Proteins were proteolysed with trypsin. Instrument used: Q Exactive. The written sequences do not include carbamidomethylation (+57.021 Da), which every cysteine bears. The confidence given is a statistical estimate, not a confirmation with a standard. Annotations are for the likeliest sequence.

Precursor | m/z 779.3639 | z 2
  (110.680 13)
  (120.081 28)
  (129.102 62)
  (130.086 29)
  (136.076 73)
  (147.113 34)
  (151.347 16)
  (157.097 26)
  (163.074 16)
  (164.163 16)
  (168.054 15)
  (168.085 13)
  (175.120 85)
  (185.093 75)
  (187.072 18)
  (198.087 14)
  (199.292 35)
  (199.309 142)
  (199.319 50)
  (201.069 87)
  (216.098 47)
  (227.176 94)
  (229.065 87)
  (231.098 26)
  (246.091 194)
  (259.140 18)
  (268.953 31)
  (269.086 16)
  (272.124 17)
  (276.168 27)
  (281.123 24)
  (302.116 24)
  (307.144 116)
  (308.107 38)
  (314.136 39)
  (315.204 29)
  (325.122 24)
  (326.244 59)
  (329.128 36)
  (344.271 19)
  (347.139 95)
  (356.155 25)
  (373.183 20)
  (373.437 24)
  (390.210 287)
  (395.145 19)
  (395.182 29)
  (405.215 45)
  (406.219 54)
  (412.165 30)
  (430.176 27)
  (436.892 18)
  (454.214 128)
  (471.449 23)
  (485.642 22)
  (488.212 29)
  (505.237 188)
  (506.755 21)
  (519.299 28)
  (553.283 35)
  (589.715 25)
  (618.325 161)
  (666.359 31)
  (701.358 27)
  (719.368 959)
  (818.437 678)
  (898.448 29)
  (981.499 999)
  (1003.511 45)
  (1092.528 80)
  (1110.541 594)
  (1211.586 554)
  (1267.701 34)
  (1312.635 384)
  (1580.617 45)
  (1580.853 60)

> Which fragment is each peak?
981.499: y8; 719.368: y6; 818.437: y7; 1110.541: y9; 1211.586: y10; 1312.635: y11; 390.210: y3; 246.091: b2; 505.237: y4; 618.325: y5; 347.139: b3; 229.065: b2-NH3; 175.120: y1; 1092.528: y9-H2O; 136.076: Y immonium; 216.098: int. NT; 329.128: b3-H2O; 488.212: y4-NH3; 701.358: y6-H2O; 430.176: b4-H2O; 276.168: y2; 231.098: int. TE; 373.183: y3-NH3; 259.140: y2-NH3; 198.087: int. NT-H2O

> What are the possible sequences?
MNTTEYVTIDNTR
P(correct): 99%